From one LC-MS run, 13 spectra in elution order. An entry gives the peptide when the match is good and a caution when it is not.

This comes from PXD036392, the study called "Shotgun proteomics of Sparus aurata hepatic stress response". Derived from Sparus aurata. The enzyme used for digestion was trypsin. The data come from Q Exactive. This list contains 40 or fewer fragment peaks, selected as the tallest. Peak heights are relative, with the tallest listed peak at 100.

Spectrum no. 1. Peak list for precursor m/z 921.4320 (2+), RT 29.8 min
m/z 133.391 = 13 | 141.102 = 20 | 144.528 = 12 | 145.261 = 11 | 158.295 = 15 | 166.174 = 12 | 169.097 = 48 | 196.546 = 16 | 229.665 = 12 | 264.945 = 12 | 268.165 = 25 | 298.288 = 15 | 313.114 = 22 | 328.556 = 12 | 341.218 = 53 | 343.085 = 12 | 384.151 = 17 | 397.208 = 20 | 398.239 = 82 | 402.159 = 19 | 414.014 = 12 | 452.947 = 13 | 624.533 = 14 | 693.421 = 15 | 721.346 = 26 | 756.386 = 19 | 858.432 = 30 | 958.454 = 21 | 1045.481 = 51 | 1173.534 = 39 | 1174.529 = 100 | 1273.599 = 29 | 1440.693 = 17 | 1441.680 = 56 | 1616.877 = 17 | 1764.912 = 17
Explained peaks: y3 +PPK = 341.218 | y4 +G = 398.239 | y8 = 756.386 | y10 +SD = 958.454 | y11 +S = 1045.481 | y12 +E = 1174.529 | y13 +V = 1273.599 | y15 +PA = 1441.680 | y15^2+ = 721.346 | b5-NH3 = 384.151 | internal-PA-CO = 141.102 | internal-PA = 169.097 | internal-PAV = 268.165 | internal-PAVE = 397.208
Interpretation: AANGSPAVESSDATAN(+0.98)GPPK, strong
PTMs: deamidation on N16
Formula: C75H120N22O32
Protein's organism: Sparus aurata

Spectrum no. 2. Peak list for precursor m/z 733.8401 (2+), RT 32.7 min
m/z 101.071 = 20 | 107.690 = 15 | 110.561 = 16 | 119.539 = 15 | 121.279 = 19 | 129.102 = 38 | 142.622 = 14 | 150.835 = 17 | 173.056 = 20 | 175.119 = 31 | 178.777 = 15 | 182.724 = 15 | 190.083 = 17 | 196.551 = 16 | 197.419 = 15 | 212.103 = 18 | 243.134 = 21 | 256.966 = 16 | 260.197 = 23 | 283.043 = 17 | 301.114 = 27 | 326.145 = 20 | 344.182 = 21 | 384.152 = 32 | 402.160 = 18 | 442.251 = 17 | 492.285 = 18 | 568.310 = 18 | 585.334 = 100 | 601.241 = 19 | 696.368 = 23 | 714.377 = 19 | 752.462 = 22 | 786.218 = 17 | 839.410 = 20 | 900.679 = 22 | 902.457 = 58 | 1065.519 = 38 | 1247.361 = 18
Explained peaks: y2 +LK = 260.197 | y5 +PNN = 585.334 | y6 +E = 714.377 | y8 +ST = 902.457 | y9 +Y = 1065.519 | b2 +N(+0.98)G = 173.056 | b3 +Q = 301.114 | b4 +T = 402.160 | y1-H2O = 129.102 | y5-NH3 = 568.310 | y6-H2O = 696.368 | b4-H2O = 384.152 | internal-PN = 212.103 | internal-PNN = 326.145 | imm(Q) = 101.071
Interpretation: N(+0.98)GQTYSTEPNNLK, very strong
PTMs: deamidation on N1
Formula: C61H95N17O25
Protein's organism: Sparus aurata

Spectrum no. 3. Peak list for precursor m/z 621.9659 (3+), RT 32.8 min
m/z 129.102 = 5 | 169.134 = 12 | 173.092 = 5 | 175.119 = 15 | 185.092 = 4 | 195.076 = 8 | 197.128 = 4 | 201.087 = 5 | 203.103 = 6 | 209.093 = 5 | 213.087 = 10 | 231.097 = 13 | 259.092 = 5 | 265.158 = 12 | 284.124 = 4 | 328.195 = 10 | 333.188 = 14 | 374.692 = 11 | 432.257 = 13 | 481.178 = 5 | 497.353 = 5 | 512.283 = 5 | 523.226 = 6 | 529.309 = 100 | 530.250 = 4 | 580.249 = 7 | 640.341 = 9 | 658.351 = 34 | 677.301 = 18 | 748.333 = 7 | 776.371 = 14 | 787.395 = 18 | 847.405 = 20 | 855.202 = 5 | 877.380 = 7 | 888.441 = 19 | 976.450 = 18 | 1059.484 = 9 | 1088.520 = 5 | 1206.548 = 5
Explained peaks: y1 +R = 175.119 | y3 +TG = 333.188 | y4 +V = 432.257 | y5 +P = 529.309 | y5^2+ = 265.158 | y6 +E = 658.351 | y7 +E = 787.395 | y8 +T = 888.441 | y10 +AE = 1088.520 | b5 = 523.226 | b6 +G = 580.249 | b7 +P = 677.301 | b8 +V = 776.371 | b9 +A = 847.405 | b10 +E = 976.450 | b12 +TE = 1206.548 | y5-NH3 = 512.283 | y6-H2O = 640.341 | b11-H2O = 1059.484 | b11-H2O^2+ = 530.250 | internal-PV-CO = 169.134 | internal-AE-CO = 173.092 | internal-PV = 197.128 | internal-AE = 201.087 | internal-ET-CO = 203.103 | internal-ET-H2O = 213.087 | internal-ET = 231.097 | internal-EE = 259.092
Interpretation: VN(+0.98)GNHGPVAETEEPVTGR, strong; alternatively VNGN(+0.98)HGPVAETEEPVTGR, very weak
The site of the modification is ambiguous.
PTMs: deamidation on N2
Formula: C77H122N24O30
Protein's organism: Sparus aurata

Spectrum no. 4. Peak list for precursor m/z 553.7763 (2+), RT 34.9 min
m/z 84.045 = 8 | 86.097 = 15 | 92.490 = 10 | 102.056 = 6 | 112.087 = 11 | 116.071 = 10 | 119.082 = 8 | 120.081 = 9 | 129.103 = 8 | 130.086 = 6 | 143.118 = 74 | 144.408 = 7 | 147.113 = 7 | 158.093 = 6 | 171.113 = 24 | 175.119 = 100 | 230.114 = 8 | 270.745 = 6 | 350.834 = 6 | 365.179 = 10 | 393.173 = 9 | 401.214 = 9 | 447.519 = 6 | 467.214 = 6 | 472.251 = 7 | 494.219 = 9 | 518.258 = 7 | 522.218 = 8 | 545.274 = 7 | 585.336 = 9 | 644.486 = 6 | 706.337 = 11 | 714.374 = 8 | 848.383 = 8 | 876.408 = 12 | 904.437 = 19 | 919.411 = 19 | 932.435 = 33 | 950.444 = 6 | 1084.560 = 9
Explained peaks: y1 +R = 175.119 | y3 +PE = 401.214 | y4 +A = 472.251 | y5 +L = 585.336 | y6 +E = 714.374 | y9^2+ +VAE(+21.98) = 518.258 | b2 +AV = 171.113 | b4 +AE(+21.98) = 393.173 | b5 +E = 522.218 | b7 +LA = 706.337 | b9 +PE = 932.435 | y1-NH3 = 158.093 | y7-NH3 = 848.383 | y8-NH3 = 919.411 | a2 = 143.118 | a4 = 365.179 | a5 = 494.219 | a9 = 904.437 | imm(E-H2O) = 84.045 | imm(L/I) = 86.097 | imm(E) = 102.056 | imm(R-NH3) = 112.087
Interpretation: AVAEELAPER + a sodium ion in place of a proton (+21.982 Da) (site open), strong

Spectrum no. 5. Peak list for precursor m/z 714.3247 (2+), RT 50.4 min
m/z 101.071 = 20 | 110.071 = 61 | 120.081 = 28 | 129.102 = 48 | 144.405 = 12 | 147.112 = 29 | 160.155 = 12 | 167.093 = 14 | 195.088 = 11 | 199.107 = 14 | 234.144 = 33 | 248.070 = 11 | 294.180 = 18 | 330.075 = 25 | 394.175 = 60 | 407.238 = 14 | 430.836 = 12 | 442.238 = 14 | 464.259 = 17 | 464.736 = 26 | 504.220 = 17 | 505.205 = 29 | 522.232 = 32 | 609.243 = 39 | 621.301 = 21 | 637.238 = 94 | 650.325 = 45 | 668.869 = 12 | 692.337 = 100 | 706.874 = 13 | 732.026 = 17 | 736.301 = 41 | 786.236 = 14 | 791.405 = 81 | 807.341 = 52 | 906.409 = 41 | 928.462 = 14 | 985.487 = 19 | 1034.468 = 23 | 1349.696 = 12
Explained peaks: y1 +K = 147.112 | y2 +S = 234.144 | y3 +C(+57.02) = 394.175 | y4 +Q = 522.232 | y5 +V = 621.301 | y6 +A = 692.337 | y7 +V = 791.405 | y8 +H = 928.462 | y8^2+ = 464.736 | y9 +G = 985.487 | b3 +C(+39.99)GE = 330.075 | b6 +IGH = 637.238 | b7 +V = 736.301 | b8 +A = 807.341 | b9 +V = 906.409 | b10 +Q = 1034.468 | y1-H2O = 129.102 | y4-H2O = 504.220 | y4-NH3 = 505.205 | a6 = 609.243 | internal-GH-CO = 167.093 | internal-GH = 195.088 | internal-C(+57.02)S = 248.070 | internal-IGHV = 407.238 | imm(Q) = 101.071 | imm(H) = 110.071
Interpretation: C(+39.99)GEIGHVAVQC(+57.02)SK, moderate

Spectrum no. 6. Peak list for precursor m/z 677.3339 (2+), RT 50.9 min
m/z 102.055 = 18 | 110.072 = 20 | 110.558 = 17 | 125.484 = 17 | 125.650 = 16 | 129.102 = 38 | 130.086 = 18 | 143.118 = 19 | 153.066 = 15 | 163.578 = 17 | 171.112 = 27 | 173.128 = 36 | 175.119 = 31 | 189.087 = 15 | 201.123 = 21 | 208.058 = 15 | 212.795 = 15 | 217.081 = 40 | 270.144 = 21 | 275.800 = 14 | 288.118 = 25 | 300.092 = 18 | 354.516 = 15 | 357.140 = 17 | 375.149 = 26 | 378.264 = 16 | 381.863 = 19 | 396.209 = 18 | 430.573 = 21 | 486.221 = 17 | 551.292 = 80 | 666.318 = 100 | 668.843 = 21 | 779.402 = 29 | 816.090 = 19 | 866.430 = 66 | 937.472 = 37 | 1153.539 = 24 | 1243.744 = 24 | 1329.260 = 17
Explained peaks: y1 +R = 175.119 | y4 +NYV = 551.292 | y5 +N(+0.98) = 666.318 | y6 +L = 779.402 | y7 +S = 866.430 | y8 +A = 937.472 | y10 +SE = 1153.539 | b2 +LS = 201.123 | b3-H2O = 270.144 | a2 = 173.128 | internal-SE-CO = 189.087 | internal-SE = 217.081 | internal-SEA = 288.118 | internal-SSEA = 375.149 | imm(E) = 102.055
Interpretation: LSSEASLN(+0.98)NYVR, very strong
PTMs: deamidation on N8
Formula: C57H92N16O22

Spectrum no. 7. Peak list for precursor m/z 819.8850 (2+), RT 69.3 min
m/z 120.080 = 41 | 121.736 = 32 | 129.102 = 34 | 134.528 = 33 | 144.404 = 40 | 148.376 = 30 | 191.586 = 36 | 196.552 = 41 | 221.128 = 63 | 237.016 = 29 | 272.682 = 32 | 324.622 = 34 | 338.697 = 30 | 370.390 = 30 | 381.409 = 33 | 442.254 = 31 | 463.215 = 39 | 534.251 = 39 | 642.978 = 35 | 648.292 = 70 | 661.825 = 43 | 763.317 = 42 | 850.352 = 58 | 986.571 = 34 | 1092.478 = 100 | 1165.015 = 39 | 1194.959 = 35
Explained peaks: y5 = 463.215 | y6 +A = 534.251 | y7 +N = 648.292 | y8 +N(+0.98) = 763.317 | y9 +S = 850.352 | y11 +LE = 1092.478 | y1-H2O = 129.102 | a2 = 221.128 | imm(F) = 120.080
Interpretation: TFQGILESN(+0.98)NAGDSGK, moderate; alternatively TFQGILESNN(+0.98)AGDSGK, very weak
The site of the modification is ambiguous.
Protein's organism: Sparus aurata

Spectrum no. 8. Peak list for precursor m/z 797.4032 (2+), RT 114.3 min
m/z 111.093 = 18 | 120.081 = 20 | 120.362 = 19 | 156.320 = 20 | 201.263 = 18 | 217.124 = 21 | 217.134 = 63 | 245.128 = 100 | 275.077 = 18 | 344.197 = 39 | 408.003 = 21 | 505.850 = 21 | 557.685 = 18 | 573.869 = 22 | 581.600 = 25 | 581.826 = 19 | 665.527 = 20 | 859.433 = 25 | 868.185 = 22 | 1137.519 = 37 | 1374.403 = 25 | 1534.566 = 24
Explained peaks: y7 = 859.433 | y9 +YD = 1137.519 | b2 +PF = 245.128 | b3 +V = 344.197 | a2 = 217.134 | imm(F) = 120.081
Interpretation: PFVIYDGSIYTYR, strong
PTMs: none
Formula: C77H108N16O21
Protein's organism: Sparus aurata

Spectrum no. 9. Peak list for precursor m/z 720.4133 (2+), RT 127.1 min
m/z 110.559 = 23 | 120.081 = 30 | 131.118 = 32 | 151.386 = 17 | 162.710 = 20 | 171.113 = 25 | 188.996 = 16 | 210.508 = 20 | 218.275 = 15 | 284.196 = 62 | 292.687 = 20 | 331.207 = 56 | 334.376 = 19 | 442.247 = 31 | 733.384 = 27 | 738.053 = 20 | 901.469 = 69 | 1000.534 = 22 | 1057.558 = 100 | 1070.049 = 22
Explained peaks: y3 +GVR = 331.207 | y8 = 901.469 | y9 +V = 1000.534 | y10 +G = 1057.558 | b2 +LG = 171.113 | b3 +L = 284.196
Interpretation: LGLVGVNLDLN(+0.98)GVR, strong
PTMs: deamidation on N11
Formula: C63H110N18O20
Protein's organism: Sparus aurata

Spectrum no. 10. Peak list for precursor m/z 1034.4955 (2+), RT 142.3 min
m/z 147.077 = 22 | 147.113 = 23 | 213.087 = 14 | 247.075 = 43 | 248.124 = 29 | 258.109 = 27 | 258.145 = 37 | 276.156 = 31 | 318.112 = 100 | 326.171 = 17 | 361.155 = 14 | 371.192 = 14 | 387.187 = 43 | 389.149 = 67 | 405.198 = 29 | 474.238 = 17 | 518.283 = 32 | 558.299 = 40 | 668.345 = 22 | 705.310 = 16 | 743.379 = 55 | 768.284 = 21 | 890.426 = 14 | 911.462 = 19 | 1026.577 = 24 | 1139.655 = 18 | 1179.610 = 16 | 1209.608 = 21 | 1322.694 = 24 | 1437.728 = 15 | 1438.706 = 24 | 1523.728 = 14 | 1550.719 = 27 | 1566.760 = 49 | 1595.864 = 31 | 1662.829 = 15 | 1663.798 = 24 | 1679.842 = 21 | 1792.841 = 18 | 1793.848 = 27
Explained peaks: no ion series assigned
Interpretation: no confident match

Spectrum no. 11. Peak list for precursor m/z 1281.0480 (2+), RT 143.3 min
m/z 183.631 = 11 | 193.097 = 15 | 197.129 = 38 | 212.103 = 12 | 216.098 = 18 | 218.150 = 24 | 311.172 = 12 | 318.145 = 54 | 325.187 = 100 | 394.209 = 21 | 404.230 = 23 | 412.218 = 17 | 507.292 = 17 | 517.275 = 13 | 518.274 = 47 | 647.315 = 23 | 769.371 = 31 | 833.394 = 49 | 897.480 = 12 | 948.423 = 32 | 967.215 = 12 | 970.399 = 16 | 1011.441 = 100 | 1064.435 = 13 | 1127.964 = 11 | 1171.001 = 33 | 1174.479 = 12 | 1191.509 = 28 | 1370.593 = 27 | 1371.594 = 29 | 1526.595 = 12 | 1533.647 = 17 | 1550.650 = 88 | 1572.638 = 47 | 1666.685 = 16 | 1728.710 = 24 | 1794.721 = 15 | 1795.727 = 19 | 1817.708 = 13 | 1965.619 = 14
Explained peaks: y2 +AK = 218.150 | y3 +W = 404.230 | y4 +N = 518.274 | y5 +E = 647.315 | y6 +W = 833.394 | y7 +D = 948.423 | y9 +QD = 1191.509 | y12 +PFD = 1550.650 | y19^2+ = 1171.001 | b3 +GYP = 318.145 | b9 = 1011.441 | b12 +PFD = 1370.593 | b15 +QDD = 1728.710 | y9-NH3 = 1174.479 | y17-NH3^2+ = 1064.435 | a2 = 193.097 | internal-PV = 197.129 | internal-QS = 216.098 | internal-PVQ = 325.187 | internal-PVQS = 412.218 | b12 M+1 = 1371.594
Interpretation: GYPVQSIEDPFDQDDWENWAK + a sodium ion in place of a proton (+21.982 Da) (site open), strong
Protein's organism: Sparus aurata

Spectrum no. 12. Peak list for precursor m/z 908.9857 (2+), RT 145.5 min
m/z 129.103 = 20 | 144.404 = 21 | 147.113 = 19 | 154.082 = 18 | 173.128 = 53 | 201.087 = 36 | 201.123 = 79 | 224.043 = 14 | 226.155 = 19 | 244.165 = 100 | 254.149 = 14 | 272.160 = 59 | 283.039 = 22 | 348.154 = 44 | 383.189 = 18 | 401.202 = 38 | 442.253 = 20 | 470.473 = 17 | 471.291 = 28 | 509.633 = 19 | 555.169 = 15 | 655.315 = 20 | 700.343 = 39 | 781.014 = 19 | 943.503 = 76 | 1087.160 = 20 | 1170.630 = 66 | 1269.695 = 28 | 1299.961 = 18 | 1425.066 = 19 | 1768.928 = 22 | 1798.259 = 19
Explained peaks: y1 +K = 147.113 | y2 +P = 244.165 | y4 +NL = 471.291 | y8 = 943.503 | y10 +NI = 1170.630 | y11 +V = 1269.695 | b2 +SL = 201.123 | b3 +A = 272.160 | b4 +E = 401.202 | y1-H2O = 129.103 | y2-H2O = 226.155 | b3-H2O = 254.149 | b4-H2O = 383.189 | a2 = 173.128 | internal-AE = 201.087 | internal-AEF = 348.154
Interpretation: SLAEFVNIMNNLNLPK, very strong
PTMs: none
Formula: C81H133N21O24S
Protein's organism: Sparus aurata

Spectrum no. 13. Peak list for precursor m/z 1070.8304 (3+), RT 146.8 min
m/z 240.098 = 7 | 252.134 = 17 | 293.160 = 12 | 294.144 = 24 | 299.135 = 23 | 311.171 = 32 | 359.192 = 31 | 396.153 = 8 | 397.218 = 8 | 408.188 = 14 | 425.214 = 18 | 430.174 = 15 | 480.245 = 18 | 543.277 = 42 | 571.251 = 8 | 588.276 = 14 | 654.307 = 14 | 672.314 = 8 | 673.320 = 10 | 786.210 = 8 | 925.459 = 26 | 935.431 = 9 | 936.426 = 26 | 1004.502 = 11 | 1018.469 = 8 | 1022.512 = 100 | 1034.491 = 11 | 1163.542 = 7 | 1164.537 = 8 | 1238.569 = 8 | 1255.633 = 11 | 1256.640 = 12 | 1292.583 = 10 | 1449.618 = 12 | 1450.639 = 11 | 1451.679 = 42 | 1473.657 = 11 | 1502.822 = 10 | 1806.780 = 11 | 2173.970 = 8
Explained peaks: y3 +PDK = 359.192 | y5 +PS = 543.277 | y6 +E = 672.314 | y9 +PGV = 925.459 | y10 +P = 1022.512 | y14 = 1451.679 | y17 +AFD(+21.98) = 1806.780 | y23^2+ = 1238.569 | y26^2+ +NYF = 1450.639 | b3 +NPV = 311.171 | b4 +N = 425.214 | b5 +Y = 588.276 | b8 +FAE = 935.431 | b9 +V = 1034.491 | b10 +E = 1163.542 | y6-H2O = 654.307 | y10-H2O = 1004.502 | b3-H2O = 293.160 | b3-NH3 = 294.144 | b4-NH3 = 408.188 | b5-NH3 = 571.251 | a4 = 397.218 | internal-PPG = 252.134 | internal-PSN = 299.135 | internal-PSNM = 430.174 | internal-PPGVE = 480.245 | b10 M+1 = 1164.537
Interpretation: NPVNYFAEVEQLAFDPSNMPPGVEPSPDK + a sodium ion in place of a proton (+21.982 Da) (site open), strong
Protein's organism: Sparus aurata